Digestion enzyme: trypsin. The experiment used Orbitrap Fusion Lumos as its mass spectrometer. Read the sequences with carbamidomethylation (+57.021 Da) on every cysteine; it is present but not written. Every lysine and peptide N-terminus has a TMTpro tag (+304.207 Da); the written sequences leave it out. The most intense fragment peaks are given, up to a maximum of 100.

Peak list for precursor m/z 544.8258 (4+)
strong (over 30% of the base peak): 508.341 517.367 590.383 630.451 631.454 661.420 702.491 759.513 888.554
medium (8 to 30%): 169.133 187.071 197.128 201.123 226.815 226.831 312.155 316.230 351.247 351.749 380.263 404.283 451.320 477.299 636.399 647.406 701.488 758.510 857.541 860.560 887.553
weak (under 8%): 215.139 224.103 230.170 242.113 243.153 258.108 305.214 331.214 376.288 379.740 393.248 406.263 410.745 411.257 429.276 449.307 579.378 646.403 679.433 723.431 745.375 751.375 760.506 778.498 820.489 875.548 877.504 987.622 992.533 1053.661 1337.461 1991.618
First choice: TAIAPVITIDGPSGAGK
Confidence: high, 99%
Mods: only the fixed ones; Molecular formula: C85[13C]14H168N20[15N]4O29; Intensity explained: 29%; Backbone bonds with an ion: 13 of 16; Neutral mass: 2175.274 Da
Annotation:
508.34 → y2
661.42 → b4
590.38 → b3
477.30 → b2
451.32 → y1
636.40 → y4
857.54 → b6
579.38 → y3
305.21 → tag ion
406.26 → b1
723.43 → y5
224.10 → int. GPS-H2O
411.26 → int. PVIT
410.75 → y6++
877.50 → y7
992.53 → y8
449.31 → a2
242.11 → int. GPS
820.49 → y6
1053.66 → b8-H2O
Likely also present: SLAAIPVEVK [z=3] - b4 647.41, y3 679.43, y4 778.50, y5 875.55